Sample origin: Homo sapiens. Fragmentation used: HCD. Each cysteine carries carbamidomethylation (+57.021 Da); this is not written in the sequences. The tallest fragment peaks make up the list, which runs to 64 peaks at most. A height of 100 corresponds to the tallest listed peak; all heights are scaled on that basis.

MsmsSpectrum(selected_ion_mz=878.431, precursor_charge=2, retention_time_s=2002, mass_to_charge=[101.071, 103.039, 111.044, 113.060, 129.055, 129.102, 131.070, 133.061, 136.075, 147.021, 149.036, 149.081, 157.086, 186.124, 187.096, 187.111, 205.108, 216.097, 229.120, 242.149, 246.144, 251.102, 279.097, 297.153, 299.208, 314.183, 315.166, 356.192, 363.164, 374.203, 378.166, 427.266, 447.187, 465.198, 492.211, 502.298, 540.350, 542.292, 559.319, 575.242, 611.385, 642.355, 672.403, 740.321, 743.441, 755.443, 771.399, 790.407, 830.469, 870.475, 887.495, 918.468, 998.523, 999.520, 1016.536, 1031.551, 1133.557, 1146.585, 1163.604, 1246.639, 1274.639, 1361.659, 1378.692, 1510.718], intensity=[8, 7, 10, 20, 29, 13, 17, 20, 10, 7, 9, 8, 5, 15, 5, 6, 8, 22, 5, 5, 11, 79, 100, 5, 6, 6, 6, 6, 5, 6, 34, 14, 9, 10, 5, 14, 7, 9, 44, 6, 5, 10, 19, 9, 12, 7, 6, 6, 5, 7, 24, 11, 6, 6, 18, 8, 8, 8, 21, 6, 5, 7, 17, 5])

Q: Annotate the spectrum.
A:
y1 +N	133.06
y2 +L	246.14
y3 +Q	374.20
y4 +K	502.30
y5 +G	559.32
y6 +L	672.40
y7 +A	743.44
y8 +S	830.47
y9 +G	887.50
y10 +E	1016.54
y11 +F	1163.60
y13 +SQ	1378.69
b2 +DY	279.10
b3 +V	378.17
b4 +S	465.20
b6 +QF	740.32
b14	1510.72
y2-NH3	229.12
y3-H2O	356.19
y5-NH3	542.29
y9-NH3	870.48
y10-H2O	998.52
y11-NH3	1146.59
y12-NH3	1274.64
y13-NH3	1361.66
b4-H2O	447.19
b5-H2O	575.24
a2	251.10
int GK	186.12
int SQ	216.10
int QL	242.15
int VSQ-H2O	297.15
int LGK	299.21
int GKQ	314.18
int VSQ	315.17
int SQF	363.16
int LGKQ	427.27
int SQFE	492.21
Q immonium	101.07
Y immonium	136.08
y10-H2O M+1	999.52

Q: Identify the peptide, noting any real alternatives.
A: DYVSQFEGSALGKQLN (99%)

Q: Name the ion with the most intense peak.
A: Peak m/z 279.097 -> b2: the first 2 residues (DY), charge 1+.

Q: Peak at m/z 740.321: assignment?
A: For m/z 740.321, the assignment is b6: the first 6 residues (DYVSQF), charge 1+.